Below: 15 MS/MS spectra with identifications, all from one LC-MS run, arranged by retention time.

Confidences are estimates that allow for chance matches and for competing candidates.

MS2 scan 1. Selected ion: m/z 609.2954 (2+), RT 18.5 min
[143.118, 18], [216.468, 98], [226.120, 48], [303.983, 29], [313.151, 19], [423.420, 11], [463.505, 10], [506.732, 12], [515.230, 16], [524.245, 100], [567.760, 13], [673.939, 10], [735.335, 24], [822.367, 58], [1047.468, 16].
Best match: AVPQSPENM(+15.99)TK (prob. 90%)
Labelled peaks: 143.12 = a(2) | 226.12 = internal-PQ | 313.15 = internal-PQS | 515.23 = y(9)-18^2 | 524.25 = y(9)^2 | 735.34 = y(6) | 822.37 = y(7) | 1047.47 = y(9)

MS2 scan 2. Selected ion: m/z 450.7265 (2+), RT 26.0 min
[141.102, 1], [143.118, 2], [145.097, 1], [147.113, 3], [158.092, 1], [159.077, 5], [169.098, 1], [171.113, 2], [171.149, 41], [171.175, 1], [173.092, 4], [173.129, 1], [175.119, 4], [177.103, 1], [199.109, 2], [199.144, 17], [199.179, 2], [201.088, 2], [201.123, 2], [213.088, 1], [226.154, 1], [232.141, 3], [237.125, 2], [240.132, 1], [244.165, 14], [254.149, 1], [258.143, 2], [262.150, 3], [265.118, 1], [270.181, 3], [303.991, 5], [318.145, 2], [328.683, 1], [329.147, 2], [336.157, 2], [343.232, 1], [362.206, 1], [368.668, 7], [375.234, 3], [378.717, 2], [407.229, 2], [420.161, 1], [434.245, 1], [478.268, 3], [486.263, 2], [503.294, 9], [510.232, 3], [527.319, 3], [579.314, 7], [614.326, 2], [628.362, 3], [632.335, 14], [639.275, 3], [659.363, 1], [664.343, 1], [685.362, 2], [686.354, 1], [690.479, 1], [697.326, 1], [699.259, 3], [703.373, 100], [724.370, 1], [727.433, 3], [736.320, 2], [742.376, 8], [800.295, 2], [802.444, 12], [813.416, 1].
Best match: SAYTAYPK (prob. 90%)
Labelled peaks: 147.11 = y(1) | 159.08 = b(2) | 226.15 = y(2)-18 | 244.17 = y(2) | 407.23 = y(3) | 478.27 = y(4) | 579.31 = y(5) | 639.28 = b(6)-18 | 724.37 = y(6)-18 | 742.38 = y(6) | 813.42 = y(7)
Likely co-fragmented peptide: VVAEQLSR, charge 2, m/z 451.26; its peaks: 175.12 = y(1) | 199.14 = b(2) | 262.15 = y(2) | 270.18 = b(3) | 375.23 = y(3) | 503.29 = y(4) | 632.34 = y(5) | 703.37 = y(6) | 802.44 = y(7)

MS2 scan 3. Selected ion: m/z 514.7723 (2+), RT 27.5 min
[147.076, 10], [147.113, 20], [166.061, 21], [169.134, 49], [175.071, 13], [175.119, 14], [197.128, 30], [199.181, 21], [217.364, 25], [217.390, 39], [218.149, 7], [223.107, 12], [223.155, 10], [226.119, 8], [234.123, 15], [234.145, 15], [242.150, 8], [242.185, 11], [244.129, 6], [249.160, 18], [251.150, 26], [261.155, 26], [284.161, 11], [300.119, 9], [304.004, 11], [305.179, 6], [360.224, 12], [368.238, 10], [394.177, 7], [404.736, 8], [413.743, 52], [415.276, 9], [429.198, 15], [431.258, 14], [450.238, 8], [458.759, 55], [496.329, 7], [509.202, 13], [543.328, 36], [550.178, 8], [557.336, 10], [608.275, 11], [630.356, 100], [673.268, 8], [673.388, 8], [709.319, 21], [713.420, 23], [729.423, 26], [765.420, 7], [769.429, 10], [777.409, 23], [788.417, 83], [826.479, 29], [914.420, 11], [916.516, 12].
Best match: SDPVSPTVAR (prob. 99%)
Labelled peaks: 175.07 = a(2) | 175.12 = y(1) | 284.16 = internal-PVS | 300.12 = b(3) | 404.74 = y(8)-18^2 | 413.74 = y(8)^2 | 543.33 = y(5) | 630.36 = y(6) | 729.42 = y(7) | 826.48 = y(8)
Likely co-fragmented peptide: SSFTVDC(+57.02)SK, charge 2, m/z 515.73; its peaks: 147.11 = y(1) | 234.15 = y(2) | 394.18 = y(3) | 509.20 = y(4) | 608.28 = y(5) | 709.32 = y(6)

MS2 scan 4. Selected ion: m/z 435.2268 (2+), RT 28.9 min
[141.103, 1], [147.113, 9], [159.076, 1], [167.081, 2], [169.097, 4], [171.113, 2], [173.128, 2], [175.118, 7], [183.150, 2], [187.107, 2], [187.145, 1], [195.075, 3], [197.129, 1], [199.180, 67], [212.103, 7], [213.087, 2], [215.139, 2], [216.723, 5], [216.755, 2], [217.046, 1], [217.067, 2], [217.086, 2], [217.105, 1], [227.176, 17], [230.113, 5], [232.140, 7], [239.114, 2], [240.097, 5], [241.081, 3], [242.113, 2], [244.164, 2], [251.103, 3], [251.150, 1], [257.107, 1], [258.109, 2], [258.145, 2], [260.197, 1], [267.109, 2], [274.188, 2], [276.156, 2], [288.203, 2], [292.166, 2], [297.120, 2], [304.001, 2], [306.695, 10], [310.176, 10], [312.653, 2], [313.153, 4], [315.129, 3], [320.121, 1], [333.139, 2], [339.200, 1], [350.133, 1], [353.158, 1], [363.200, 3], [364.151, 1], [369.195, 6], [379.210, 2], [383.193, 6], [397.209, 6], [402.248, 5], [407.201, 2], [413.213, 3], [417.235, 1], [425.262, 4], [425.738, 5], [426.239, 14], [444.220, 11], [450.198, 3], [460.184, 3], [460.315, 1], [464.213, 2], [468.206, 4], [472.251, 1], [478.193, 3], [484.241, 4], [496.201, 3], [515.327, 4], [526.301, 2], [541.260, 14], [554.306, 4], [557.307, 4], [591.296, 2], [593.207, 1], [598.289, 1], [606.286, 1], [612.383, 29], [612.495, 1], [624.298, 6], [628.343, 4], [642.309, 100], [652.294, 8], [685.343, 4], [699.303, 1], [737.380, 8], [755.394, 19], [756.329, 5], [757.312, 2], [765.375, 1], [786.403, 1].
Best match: SGPALPDGR (prob. 90%)
Labelled peaks: 175.12 = y(1) | 232.14 = y(2) | 242.11 = b(3) | 313.15 = b(4) | 363.20 = y(7)^2 | 383.19 = y(8)-17^2 | 426.24 = b(5) | 444.22 = y(4) | 557.31 = y(5) | 628.34 = y(6) | 765.38 = y(8)-17
Likely co-fragmented peptide: LLTGSSYK, charge 2, m/z 434.74; its peaks: 147.11 = y(1) | 227.18 = b(2) | 310.18 = y(2) | 397.21 = y(3) | 484.24 = y(4) | 541.26 = y(5) | 642.31 = y(6) | 755.39 = y(7)

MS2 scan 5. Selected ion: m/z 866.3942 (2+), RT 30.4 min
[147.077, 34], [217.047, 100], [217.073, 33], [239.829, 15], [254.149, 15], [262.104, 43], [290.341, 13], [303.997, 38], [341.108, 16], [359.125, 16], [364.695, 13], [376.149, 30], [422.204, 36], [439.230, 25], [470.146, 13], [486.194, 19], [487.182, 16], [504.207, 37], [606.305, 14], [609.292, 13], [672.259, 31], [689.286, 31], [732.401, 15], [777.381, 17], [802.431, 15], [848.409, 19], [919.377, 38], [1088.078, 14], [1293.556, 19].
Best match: GQGPVSTSVTEGQQNDQ (prob. 90%)
Labelled peaks: 147.08 = y(1) | 254.15 = internal-GPV | 262.10 = y(2) | 359.13 = y(3)-17 | 376.15 = y(3) | 422.20 = b(5)-17 | 439.23 = b(5) | 486.19 = y(4)-18 | 487.18 = y(4)-17 | 504.21 = y(4) | 672.26 = y(6)-17 | 689.29 = y(6) | 919.38 = y(8) | 1293.56 = y(12)

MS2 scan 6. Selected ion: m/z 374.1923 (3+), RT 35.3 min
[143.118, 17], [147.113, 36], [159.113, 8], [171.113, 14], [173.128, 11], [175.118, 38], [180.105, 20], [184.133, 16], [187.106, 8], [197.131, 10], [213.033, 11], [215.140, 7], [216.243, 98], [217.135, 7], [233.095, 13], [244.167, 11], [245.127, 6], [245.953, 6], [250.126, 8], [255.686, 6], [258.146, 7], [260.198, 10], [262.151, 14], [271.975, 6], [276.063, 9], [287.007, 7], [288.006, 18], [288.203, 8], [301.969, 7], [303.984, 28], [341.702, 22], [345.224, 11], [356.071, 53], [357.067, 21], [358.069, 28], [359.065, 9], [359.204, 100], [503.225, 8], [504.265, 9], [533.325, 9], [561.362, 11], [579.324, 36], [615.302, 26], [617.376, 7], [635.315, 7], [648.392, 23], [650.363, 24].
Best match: KLEDEFPSR (prob. 95%)
Labelled peaks: 175.12 = y(1) | 180.11 = y(3)^2 | 245.13 = y(2)-17 | 262.15 = y(2) | 359.20 = y(3) | 615.30 = b(5) | 635.32 = y(5)

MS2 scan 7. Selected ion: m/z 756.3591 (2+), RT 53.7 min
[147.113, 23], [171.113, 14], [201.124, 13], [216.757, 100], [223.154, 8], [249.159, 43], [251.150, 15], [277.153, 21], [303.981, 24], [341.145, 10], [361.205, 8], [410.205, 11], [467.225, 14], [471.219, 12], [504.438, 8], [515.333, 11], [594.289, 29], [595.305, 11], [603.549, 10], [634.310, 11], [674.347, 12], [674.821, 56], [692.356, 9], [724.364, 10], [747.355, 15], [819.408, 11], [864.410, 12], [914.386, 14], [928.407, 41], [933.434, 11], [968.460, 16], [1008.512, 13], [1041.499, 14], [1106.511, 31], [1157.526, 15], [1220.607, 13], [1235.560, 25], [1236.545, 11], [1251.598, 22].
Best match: LGGQDIFM(+15.99)TEEQK (prob. 90%)
Labelled peaks: 147.11 = y(1) | 171.11 = b(2) | 471.22 = b(5) | 634.31 = y(5) | 747.36 = parent-18^2 | 864.41 = y(7)-64 | 928.41 = y(7) | 1041.50 = y(8)

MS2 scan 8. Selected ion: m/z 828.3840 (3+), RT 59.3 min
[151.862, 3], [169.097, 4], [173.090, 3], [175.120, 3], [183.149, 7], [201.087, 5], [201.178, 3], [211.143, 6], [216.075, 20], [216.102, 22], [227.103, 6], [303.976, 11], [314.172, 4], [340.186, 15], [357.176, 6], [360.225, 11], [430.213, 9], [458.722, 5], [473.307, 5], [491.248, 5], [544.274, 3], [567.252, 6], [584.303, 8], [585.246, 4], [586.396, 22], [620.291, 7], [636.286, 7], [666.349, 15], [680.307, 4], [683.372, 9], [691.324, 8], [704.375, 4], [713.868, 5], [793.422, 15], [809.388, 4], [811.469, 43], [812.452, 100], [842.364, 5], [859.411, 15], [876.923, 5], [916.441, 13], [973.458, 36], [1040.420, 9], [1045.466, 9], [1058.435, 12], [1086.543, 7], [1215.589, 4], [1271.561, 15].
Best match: ETAGPEAADSEPLELGGPAAESEQK (prob. 90%)
Labelled peaks: 340.19 = internal-EPL | 357.18 = internal-ELGG | 430.21 = y(8)^2 | 458.72 = y(9)^2 | 491.25 = y(4) | 567.25 = b(6)-18 | 585.25 = b(6) | 620.29 = y(5) | 691.32 = y(6) | 842.36 = b(9) | 859.41 = y(8) | 916.44 = y(9) | 973.46 = y(10) | 1040.42 = b(11)-18 | 1058.44 = b(11) | 1086.54 = y(11) | 1215.59 = y(12)

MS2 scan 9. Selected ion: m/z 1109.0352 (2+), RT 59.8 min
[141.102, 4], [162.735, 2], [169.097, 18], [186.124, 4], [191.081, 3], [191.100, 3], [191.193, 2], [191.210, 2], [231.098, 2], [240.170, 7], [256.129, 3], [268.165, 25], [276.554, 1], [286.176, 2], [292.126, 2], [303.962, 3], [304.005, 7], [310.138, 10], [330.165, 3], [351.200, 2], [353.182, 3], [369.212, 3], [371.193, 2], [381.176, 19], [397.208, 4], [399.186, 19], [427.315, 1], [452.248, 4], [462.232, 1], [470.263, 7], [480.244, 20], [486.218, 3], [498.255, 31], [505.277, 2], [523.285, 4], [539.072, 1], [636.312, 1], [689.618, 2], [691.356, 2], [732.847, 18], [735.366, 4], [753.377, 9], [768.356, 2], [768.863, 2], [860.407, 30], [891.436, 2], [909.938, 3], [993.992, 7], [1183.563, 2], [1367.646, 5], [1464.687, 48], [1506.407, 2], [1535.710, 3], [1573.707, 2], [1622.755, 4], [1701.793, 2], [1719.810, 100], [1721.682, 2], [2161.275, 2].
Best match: ETPAVPSAPPSYEEATSGEGLK (prob. 90%)
Labelled peaks: 141.10 = internal-PA-28 | 169.10 = internal-PA | 231.10 = b(2) | 256.13 = internal-PSA | 268.17 = internal-PAV | 310.14 = b(3)-18 | 353.18 = internal-PSAP | 369.21 = internal-TPAV | 371.19 = a(4) | 381.18 = b(4)-18 | 399.19 = b(4) | 452.25 = internal-PAVPS | 470.26 = a(5) | 480.24 = b(5)-18 | 498.26 = b(5) | 523.29 = internal-PAVPSA | 691.36 = y(7) | 732.85 = y(14)^2 | 735.37 = b(8)-18 | 753.38 = b(8) | 768.36 = y(15)^2 | 768.86 = y(15)^2 M+1 | 860.41 = y(17)^2 | 891.44 = y(9) | 909.94 = y(18)^2 | 993.99 = y(20)^2 | 1183.56 = y(11) | 1367.65 = y(13) | 1464.69 = y(14) | 1535.71 = y(15) | 1622.76 = y(16) | 1701.79 = y(17)-18 | 1719.81 = y(17)

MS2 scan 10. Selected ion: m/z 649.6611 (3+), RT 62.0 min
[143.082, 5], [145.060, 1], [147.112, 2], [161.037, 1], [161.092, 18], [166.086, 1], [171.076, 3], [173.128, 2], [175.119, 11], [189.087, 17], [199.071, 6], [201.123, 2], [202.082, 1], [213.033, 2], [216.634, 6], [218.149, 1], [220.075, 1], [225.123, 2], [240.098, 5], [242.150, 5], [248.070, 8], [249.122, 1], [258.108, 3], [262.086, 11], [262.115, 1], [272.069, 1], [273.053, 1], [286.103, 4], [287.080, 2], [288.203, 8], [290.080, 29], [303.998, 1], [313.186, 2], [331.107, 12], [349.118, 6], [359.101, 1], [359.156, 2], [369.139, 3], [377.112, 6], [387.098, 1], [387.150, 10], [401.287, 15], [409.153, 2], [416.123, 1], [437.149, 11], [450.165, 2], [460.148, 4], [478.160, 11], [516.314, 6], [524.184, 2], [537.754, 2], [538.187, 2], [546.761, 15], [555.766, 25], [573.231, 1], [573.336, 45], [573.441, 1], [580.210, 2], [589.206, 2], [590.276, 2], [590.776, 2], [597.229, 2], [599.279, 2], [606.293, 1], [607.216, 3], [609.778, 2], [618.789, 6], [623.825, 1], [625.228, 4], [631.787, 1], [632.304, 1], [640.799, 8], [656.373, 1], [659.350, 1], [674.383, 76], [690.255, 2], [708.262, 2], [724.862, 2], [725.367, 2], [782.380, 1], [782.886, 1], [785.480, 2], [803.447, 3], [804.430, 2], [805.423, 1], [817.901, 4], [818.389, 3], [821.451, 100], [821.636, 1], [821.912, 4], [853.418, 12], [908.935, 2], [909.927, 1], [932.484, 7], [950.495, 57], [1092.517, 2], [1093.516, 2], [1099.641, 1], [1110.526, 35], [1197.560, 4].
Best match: LQAADMAPSREAEM(+15.99)VLAK (prob. 90%)
Labelled peaks: 147.11 = y(1) | 201.12 = y(2)-17 | 218.15 = y(2) | 225.12 = b(2)-17 | 242.15 = b(2) | 313.19 = b(3) | 623.83 = y(11)^2 | 659.35 = y(12)^2 | 724.86 = y(13)^2 | 725.37 = y(13)^2 M+1 | 782.38 = y(14)^2 | 782.89 = y(14)^2 M+1 | 817.90 = y(15)^2 | 853.42 = y(16)^2 | 908.94 = y(17)-17^2

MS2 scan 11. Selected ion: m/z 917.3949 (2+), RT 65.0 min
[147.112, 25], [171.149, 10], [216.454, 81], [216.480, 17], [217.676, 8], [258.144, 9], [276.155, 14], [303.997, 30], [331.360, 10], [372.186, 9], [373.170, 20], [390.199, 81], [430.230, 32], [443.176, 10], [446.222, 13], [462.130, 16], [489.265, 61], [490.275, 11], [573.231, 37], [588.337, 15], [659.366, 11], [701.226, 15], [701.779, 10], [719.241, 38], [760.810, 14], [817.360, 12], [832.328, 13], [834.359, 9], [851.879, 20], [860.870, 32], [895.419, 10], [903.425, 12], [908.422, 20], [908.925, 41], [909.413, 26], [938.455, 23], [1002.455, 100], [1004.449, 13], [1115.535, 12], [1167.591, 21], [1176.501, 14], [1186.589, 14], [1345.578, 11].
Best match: DC(+57.02)GEWAIPGGM(+15.99)VDPGEK (prob. 90%)
Labelled peaks: 147.11 = y(1) | 258.14 = y(2)-18 | 276.16 = y(2) | 430.23 = y(4) | 462.13 = b(4) | 573.23 = internal-PGGM(+15.99)VD | 701.23 = b(6)-18 | 719.24 = b(6) | 832.33 = b(7) | 938.46 = y(10)-64 | 1002.46 = y(10) | 1115.54 = y(11) | 1186.59 = y(12)

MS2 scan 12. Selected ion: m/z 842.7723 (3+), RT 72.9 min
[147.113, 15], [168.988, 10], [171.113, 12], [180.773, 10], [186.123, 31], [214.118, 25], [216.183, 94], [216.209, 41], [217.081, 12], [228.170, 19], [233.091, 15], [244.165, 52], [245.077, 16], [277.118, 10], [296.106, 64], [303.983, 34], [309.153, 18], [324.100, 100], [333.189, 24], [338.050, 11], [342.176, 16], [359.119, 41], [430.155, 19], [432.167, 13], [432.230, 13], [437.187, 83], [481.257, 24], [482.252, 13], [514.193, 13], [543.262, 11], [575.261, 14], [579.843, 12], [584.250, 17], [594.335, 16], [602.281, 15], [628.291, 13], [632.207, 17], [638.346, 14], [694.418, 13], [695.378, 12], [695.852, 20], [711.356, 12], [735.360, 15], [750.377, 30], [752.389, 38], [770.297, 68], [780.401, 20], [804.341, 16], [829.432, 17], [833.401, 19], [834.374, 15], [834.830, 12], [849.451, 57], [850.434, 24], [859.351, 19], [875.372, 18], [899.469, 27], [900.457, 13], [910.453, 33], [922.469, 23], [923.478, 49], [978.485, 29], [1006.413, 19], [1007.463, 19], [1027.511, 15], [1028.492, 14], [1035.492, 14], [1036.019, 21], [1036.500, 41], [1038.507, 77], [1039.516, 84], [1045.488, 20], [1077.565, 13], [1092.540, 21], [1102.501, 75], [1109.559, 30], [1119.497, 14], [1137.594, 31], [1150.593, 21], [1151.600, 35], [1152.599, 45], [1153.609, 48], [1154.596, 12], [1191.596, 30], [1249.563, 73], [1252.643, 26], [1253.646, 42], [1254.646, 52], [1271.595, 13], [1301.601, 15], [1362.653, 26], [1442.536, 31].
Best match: VKPVFEEPPNPTNVEVSLQQM(+15.99)K (prob. 90%)
Labelled peaks: 147.11 = y(1) | 228.17 = b(2) | 277.12 = y(2)-17 | 750.38 = y(6) | 752.39 = y(13)^2 | 829.43 = b(7) | 849.45 = y(7) | 923.48 = b(17)-18^2 | 978.49 = y(8) | 1077.57 = y(9) | 1092.54 = y(19)-18^2 | 1137.59 = b(10) | 1191.60 = y(10)
Likely co-fragmented peptide: C(+57.02)YLFGGLANDSEDPK, charge 2, m/z 843.38; its peaks: 244.17 = y(2) | 324.10 = b(2) | 437.19 = b(3) | 584.25 = b(4) | 804.34 = y(7) | 875.37 = y(8) | 1102.50 = y(11) | 1249.56 = y(12) | 1362.65 = y(13)

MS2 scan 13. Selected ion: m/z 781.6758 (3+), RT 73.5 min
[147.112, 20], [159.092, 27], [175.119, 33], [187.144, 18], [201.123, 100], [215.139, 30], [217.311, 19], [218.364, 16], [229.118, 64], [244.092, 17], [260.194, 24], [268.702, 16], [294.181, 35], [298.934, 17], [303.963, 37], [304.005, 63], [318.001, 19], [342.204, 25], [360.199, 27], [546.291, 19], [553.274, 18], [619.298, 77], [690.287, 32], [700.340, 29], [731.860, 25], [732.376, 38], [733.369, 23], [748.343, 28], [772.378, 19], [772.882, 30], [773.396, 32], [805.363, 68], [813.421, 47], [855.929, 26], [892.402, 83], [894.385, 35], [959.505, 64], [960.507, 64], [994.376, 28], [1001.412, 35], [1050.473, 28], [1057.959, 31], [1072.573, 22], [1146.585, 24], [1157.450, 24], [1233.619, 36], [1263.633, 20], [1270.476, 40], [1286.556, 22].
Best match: DLLGC(+57.02)FHSGTESFSGEGC(+57.02)QVR (prob. 90%)
Labelled peaks: 175.12 = y(1) | 201.12 = a(2) | 229.12 = b(2) | 244.09 = internal-GEG | 342.20 = b(3) | 619.30 = y(5) | 748.34 = y(6) | 805.36 = y(7) | 892.40 = y(8) | 1001.41 = y(18)^2 | 1057.96 = y(19)^2 | 1286.56 = b(12)-18

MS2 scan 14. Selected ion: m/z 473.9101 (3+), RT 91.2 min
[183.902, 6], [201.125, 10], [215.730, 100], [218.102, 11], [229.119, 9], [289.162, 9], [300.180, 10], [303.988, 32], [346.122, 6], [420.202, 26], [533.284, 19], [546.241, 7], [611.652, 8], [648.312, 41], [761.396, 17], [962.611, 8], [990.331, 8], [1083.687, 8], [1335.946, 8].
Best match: LSDETLLDIMNR (prob. 99%)
Labelled peaks: 201.13 = b(2) | 289.16 = y(2) | 346.12 = internal-DET | 420.20 = y(3) | 533.28 = y(4) | 546.24 = b(5) | 648.31 = y(5) | 761.40 = y(6)

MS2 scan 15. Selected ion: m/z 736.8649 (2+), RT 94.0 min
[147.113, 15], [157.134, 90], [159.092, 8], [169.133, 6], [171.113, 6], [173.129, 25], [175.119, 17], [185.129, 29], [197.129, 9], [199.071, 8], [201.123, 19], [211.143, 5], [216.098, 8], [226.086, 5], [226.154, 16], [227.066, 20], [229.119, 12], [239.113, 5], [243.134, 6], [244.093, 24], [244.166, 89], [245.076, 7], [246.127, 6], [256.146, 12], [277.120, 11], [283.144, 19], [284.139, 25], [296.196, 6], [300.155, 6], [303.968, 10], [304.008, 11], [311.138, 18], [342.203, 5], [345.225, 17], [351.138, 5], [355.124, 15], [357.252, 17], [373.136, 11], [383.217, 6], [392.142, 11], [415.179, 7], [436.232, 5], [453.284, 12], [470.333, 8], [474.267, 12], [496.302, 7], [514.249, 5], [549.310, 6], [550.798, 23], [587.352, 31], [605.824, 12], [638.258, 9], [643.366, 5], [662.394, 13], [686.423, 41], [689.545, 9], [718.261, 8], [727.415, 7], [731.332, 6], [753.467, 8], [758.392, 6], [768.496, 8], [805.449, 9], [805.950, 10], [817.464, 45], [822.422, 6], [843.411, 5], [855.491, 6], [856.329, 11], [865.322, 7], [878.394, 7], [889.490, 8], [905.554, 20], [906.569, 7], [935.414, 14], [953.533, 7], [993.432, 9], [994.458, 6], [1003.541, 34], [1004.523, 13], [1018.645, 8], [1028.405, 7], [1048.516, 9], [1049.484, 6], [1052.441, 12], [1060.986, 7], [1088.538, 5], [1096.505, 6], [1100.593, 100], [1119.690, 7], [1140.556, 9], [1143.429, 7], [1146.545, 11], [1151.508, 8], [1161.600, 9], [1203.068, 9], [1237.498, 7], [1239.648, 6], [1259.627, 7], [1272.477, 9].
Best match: EDQPWMVIEGIR (prob. 99%)
Labelled peaks: 159.09 = immonium W | 175.12 = y(1) | 227.07 = b(2)-18 | 245.08 = b(2) | 300.16 = internal-IEG | 342.20 = internal-VIE | 345.23 = y(3) | 355.12 = b(3)-18 | 373.14 = b(3) | 415.18 = internal-PWM | 474.27 = y(4) | 514.25 = internal-PWMV | 550.80 = y(9)^2 | 587.35 = y(5) | 605.82 = y(10)-18^2 | 638.26 = b(5)-18 | 686.42 = y(6) | 817.46 = y(7) | 1003.54 = y(8) | 1100.59 = y(9)

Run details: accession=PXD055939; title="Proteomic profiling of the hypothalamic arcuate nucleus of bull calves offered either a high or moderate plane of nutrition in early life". The analysed material came from Bos taurus. Conditions of this sample: material: hypothalamic arcuate nucleus. For digestion, trypsin was used. MS/MS on Q Exactive HF, fragmentation by HCD.